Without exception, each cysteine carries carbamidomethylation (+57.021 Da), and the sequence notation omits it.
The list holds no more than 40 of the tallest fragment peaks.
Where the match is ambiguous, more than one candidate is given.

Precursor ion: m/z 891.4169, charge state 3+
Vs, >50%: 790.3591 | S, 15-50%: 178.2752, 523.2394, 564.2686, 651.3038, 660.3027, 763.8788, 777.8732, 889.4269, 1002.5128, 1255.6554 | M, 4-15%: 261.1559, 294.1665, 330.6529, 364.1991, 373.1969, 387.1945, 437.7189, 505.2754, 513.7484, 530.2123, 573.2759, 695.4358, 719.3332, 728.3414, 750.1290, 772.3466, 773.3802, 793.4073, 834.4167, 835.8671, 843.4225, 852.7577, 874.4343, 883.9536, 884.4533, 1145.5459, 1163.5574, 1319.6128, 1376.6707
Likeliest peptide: HRNDHLTSTTSS(+79.97)PGVIVPESSENK
Estimated confidence: 60%
Lower-ranked matches: HRNDHLTS(+79.97)TTSSPGVIVPESSENK [10%]; HRNDHLTSTTS(+79.97)SPGVIVPESSENK [10%]; HRNDHLTSTT(+79.97)SSPGVIVPESSENK [5%]
Labelled peaks for the first candidate: 261.1559 = y2, 294.1665 = b2, 330.6529 = b5²⁺, 387.1945 = b6²⁺, 437.7189 = b7²⁺, 523.2394 = b4, 530.2123 = int(PESSE), 564.2686 = y5, 573.2759 = b10-H2O²⁺, 660.3027 = b5, 772.3466 = y7-H2O, 773.3802 = b6, 790.3591 = y7, 835.8671 = b15²⁺, 843.4225 = b16-H3PO4²⁺, 874.4343 = b7, 889.4269 = y8, 1002.5128 = y9, 1145.5459 = b10-H2O, 1163.5574 = b10, 1255.6554 = y12, 1319.6128 = b12-H3PO4

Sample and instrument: Organisms in this study: Saccharomyces cerevisiae and Homo sapiens. Sample details: extract: phosphopeptides (Fe(III)-IMAC enrichment). The peptides were measured on Orbitrap Fusion Lumos.